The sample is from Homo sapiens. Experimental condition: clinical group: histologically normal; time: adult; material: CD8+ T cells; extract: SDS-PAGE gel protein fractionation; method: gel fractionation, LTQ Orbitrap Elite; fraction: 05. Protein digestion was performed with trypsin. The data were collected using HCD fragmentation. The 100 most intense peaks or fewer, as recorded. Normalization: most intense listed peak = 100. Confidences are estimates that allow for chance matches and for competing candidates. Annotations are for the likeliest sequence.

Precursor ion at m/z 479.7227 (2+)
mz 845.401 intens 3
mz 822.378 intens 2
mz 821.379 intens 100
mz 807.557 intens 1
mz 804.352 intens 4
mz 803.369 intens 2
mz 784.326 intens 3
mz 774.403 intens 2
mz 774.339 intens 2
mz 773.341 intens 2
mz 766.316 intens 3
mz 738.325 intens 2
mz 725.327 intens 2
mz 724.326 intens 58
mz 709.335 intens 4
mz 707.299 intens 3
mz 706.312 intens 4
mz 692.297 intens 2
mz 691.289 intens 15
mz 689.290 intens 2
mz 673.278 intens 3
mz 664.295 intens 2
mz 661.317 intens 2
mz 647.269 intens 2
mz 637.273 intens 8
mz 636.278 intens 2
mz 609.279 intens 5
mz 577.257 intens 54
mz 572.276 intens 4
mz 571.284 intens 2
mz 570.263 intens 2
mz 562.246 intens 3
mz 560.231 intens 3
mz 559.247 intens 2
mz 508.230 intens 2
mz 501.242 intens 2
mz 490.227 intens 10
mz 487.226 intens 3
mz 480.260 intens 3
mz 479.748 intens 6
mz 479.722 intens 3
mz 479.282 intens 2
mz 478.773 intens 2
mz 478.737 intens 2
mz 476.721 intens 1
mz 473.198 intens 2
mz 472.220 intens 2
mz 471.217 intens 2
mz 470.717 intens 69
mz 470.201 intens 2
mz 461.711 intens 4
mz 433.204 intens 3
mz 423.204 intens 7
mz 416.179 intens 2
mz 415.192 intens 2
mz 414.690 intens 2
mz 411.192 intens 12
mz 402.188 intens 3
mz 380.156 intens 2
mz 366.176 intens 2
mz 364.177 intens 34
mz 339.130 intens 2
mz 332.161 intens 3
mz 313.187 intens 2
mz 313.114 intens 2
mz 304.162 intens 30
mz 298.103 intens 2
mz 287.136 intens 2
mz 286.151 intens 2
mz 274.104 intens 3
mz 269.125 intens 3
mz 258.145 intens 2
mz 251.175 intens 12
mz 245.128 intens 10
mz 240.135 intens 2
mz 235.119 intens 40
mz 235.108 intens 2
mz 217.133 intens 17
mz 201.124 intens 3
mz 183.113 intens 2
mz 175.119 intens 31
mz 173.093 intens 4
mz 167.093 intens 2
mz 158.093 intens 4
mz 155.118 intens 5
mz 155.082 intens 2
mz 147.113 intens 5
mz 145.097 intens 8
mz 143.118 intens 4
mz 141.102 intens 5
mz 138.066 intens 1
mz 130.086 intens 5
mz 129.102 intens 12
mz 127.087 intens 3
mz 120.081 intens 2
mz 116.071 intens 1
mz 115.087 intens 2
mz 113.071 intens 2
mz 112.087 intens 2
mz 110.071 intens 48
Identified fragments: y1 +R at 175.119; y2 +E at 304.162; y3 +E at 433.204; y4 +G at 490.227; y5 +S at 577.257; y6 +F at 724.326; y7 +P at 821.379; y7++ at 411.192; b2 +HP at 235.119; b7 at 784.326; y1-NH3 at 158.093; y2-H2O at 286.151; y2-NH3 at 287.136; y3-H2O at 415.192; y3-NH3 at 416.179; y4-NH3 at 473.198; y5-H2O at 559.247; y5-NH3 at 560.231; y6-H2O at 706.312; y6-NH3 at 707.299; y7-H2O at 803.369; y7-NH3 at 804.352; y7-H2O++ at 402.188; b3-H2O at 364.177; b5-H2O at 508.230; b6-H2O at 637.273; b7-H2O at 766.316; prec-H2O++ at 470.717; prec++ at 479.722; int(PF-CO) at 217.133; int(FS) at 235.108; int(PF) at 245.128; int(SGE) at 274.104; int(PFS) at 332.161; int(PFSGEE) at 647.269; imm H at 110.071; imm R-NH3 at 112.087; imm F at 120.081; prec-H2O++ iso1 at 471.217; y6 iso1 at 725.327; y7 iso1 at 822.378
Top candidate: HPFSGEER - confident
Error: +0.4 ppm | Explained intensity: 75% | Cleavages seen: 7 of 7 | Source protein: A-kinase anchor protein 13 (AKAP13, Q12802) | Location: 1632-1639 | Species: Homo sapiens | Measured neutral mass: 957.431 Da | Order not fixed by the main ion series: none